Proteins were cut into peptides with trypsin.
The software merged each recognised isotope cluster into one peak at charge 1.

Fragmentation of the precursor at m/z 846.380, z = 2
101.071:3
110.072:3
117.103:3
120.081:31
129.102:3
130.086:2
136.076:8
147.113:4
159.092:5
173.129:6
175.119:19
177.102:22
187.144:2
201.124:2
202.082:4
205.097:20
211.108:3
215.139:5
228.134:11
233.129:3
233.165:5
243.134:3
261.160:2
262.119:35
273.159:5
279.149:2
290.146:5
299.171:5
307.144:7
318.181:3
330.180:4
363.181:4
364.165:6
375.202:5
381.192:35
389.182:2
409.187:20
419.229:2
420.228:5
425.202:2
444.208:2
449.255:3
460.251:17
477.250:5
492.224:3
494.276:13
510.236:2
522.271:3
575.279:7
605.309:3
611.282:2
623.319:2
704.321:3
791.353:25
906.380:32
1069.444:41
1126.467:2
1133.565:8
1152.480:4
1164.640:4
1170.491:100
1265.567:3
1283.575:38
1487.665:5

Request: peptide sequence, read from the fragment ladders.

The precursor sits at m/z 846.380 with charge 2+, so the neutral mass is 1690.745 Da.

Here is the y series, read from the C-terminus and starting from water plus a proton (19.018):
y1 175.119: +156.101 = R
y2 290.146: +115.027 = D
y4 460.251: +170.105 = a gap consistent with A + V, or G + L/I
y5 575.279: +115.028 = D
y6 704.321: +129.042 = E
y7 791.353: +87.032 = S
y8 906.380: +115.027 = D
y9 1069.444: +163.064 = Y
y10 1170.491: +101.047 = T
y11 1283.575: +113.084 = L/I
y13 1487.665: +204.090 = a gap consistent with F + G
Last y -> MH+ (whole peptide): 204.09 = a gap consistent with F + G

b fragments, read from the N-terminus, starting with one proton (1.007):
b2 205.097: +204.090 = a gap consistent with F + G
b3 262.119: +57.022 = G
b4 409.187: +147.068 = F
b5 522.271: +113.084 = L/I
b6 623.319: +101.048 = T

Together the steps give (204.090 Da)GFLTYDSED(170.105 Da)DR, with each open stretch written as its mass. Leu and Ile weigh the same, so both are written L.

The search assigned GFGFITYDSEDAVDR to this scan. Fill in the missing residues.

Gap 204.090 -> GF (204.090)
Gap 170.105 -> AV (170.106)
The whole peptide comes to 1690.747 Da, against 1690.745 measured.

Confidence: very strong, 99%
Peak assignments:
120.08,F immonium
136.08,Y immonium
175.12,y1
177.10,a2
187.14,internal IT-CO
205.10,b2
215.14,internal IT
233.17,internal FI-CO
261.16,internal FI
262.12,b3
290.15,y2
318.18,internal GFI
381.19,a4
409.19,b4
419.23,internal GFIT
460.25,y4
494.28,a5
522.27,b5
575.28,y5
605.31,b6-H2O
623.32,b6
704.32,y6
791.35,y7
906.38,y8
1069.44,y9
1152.48,y10-H2O
1170.49,y10
1265.57,y11-H2O
1283.58,y11
1487.67,y13